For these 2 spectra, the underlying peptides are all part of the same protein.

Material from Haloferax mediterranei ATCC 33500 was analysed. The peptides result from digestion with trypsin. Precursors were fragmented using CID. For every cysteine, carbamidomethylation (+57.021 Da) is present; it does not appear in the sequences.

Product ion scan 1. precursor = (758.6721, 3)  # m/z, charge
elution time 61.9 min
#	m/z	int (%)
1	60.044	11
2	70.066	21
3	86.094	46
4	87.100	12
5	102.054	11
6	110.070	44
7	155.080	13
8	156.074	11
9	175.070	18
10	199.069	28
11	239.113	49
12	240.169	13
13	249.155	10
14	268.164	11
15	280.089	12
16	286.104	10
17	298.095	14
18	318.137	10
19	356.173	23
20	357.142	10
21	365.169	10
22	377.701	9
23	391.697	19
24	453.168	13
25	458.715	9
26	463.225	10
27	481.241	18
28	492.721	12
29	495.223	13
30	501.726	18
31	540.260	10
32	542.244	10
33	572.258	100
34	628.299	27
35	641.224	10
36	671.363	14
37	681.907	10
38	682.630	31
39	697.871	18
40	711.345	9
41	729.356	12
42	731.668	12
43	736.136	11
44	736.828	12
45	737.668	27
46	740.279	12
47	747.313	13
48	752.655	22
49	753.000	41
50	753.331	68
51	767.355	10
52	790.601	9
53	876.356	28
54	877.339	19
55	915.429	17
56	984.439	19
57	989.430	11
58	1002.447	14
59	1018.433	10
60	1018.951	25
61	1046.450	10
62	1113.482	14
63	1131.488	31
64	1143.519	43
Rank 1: HTIEFTADSEPGIYLM[+15.9949]HCH, secure, 99%
Identified fragments:
60.044: imm S
70.066: imm P
86.094: imm L/I
102.054: imm E
110.070: imm H
155.080: internal PG
156.074: y1
239.113: b2
268.164: internal PGI
298.095: y2-H2O
356.173: b6-H2O 2+
357.142: y5 2+
391.697: b7-H2O 2+
453.168: y3
463.225: b4-H2O
481.241: b4
492.721: b9-H2O 2+
495.223: y7 2+
501.726: b9 2+
540.260: y9-CH4SO 2+
572.258: y9 2+
628.299: b5
711.345: b6-H2O
729.356: b6
752.655: p-H2O 3+
753.000: p-NH3 3+
753.331: p-NH3 3+ iso1
876.356: y6
915.429: b8
984.439: b9-H2O
989.430: y7
1002.447: b9
1018.433: y17 2+
1046.450: y8
1113.482: b10-H2O
1131.488: b10
1143.519: y9

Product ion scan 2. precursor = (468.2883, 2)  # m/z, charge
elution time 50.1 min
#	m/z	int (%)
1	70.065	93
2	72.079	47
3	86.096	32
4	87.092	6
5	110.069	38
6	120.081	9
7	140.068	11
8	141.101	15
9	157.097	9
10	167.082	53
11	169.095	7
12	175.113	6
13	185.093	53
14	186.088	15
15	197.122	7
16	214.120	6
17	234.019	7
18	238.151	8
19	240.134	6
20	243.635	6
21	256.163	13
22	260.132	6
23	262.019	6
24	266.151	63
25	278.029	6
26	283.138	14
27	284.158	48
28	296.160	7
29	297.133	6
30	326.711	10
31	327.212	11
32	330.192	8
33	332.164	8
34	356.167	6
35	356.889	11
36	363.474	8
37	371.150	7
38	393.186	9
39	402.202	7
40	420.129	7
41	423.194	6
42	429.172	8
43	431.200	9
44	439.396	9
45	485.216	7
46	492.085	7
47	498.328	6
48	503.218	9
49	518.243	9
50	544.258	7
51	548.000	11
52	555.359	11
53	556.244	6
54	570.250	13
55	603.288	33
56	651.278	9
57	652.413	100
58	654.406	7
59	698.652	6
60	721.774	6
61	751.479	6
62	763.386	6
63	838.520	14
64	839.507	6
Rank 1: PSVPGPILR, probable, 95%
Identified fragments:
70.065: imm P
72.079: imm V
86.096: imm L/I
157.097: a2
167.082: b2-H2O
185.093: b2
256.163: a3
266.151: b3-H2O
284.158: b3
326.711: y6 2+
555.359: y5
652.413: y6
751.479: y7
838.520: y8

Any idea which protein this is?
Membrane protein (aniA, I3R6M2).

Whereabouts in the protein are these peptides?
PSVPGPILR (113-121), HTIEFTADSEPGIYLMHCH (326-344).

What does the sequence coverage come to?
28 out of 386 residues (7%).